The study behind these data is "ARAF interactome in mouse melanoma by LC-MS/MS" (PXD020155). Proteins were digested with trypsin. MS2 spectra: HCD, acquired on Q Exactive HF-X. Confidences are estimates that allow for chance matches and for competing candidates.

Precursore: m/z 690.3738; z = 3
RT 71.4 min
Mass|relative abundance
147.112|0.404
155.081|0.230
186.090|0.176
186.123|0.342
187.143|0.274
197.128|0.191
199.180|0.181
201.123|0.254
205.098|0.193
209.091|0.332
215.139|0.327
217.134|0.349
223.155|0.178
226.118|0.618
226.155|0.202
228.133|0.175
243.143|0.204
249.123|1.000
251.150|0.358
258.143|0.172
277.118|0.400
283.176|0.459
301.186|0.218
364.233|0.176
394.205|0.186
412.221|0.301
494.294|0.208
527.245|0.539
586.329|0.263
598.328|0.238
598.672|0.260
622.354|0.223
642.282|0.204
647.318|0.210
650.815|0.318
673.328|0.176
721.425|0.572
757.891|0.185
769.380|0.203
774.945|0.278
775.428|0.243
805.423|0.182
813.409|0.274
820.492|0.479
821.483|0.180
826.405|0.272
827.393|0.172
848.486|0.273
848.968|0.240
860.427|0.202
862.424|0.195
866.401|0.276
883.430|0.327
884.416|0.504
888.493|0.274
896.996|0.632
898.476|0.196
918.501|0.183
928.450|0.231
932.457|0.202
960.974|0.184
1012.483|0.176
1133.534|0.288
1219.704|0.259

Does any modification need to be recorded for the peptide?
No modification to report.

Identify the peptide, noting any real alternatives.
FEPFSNKGQTLVVQFTVK
Reliability: confident

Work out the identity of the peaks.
{"147.11": "y1", "249.12": "a2", "277.12": "b2", "494.29": "y4", "622.35": "y5", "721.43": "y6", "774.95": "y14^2", "820.49": "y7", "848.49": "y15^2", "888.49": "y16-17^2", "897.00": "y16^2", "1219.70": "y11"}